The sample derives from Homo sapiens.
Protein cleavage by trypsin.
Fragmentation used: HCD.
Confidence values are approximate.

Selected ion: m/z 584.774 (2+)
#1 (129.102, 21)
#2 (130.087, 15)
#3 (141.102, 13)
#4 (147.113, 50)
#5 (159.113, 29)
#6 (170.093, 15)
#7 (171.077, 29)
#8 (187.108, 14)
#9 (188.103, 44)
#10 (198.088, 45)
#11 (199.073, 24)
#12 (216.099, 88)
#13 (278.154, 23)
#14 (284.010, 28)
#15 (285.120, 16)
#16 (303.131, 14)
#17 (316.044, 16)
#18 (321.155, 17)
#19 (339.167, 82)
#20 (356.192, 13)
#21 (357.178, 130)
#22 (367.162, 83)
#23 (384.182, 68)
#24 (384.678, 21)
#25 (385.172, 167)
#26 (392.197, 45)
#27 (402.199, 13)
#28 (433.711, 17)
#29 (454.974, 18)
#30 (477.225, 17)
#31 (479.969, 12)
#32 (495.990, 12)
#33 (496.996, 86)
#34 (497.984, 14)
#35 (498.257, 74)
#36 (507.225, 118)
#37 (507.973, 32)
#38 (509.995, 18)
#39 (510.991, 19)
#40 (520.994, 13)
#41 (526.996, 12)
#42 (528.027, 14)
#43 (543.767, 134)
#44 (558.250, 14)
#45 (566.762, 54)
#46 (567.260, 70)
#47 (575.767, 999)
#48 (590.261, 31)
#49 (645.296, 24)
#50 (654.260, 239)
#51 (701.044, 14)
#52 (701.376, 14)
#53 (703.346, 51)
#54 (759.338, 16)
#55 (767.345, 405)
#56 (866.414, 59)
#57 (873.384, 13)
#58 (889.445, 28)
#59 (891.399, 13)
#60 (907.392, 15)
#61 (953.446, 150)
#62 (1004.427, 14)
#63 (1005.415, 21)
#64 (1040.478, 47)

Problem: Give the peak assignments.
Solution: 575.77 parent-18(2+), 767.35 y6, 654.26 y5, 385.17 b4-17, 953.45 y8, 507.23 y4, 216.10 b2, 498.26 b5-17, 866.41 y7, 703.35 y6-64, 147.11 y1, 1040.48 y9, 392.20 y3, 198.09 b2-18, 188.10 a2, 590.26 y5-64, 159.11 int(SV-28), 889.45 y8-64, 645.30 b6-17, 199.07 b2-17, 278.15 y2, 129.10 y1-18, 433.71 y7(2+), 477.23 y8(2+), 285.12 b3-18, 759.34 b7-18, 130.09 y1-17, 187.11 int(SV), 1004.43 b9-18, 303.13 b3, 402.20 b4, 873.38 b8-18

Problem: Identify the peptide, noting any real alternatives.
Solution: QSSVLM(+15.99)DNMK
ID confidence: 99%

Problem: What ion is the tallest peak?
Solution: m/z 575.767, ion parent-18(2+), the whole peptide after loss of water.

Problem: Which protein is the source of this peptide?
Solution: Centromere protein H (CENPH, Q9H3R5), residues 122 to 131.

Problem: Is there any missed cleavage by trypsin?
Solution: None were missed.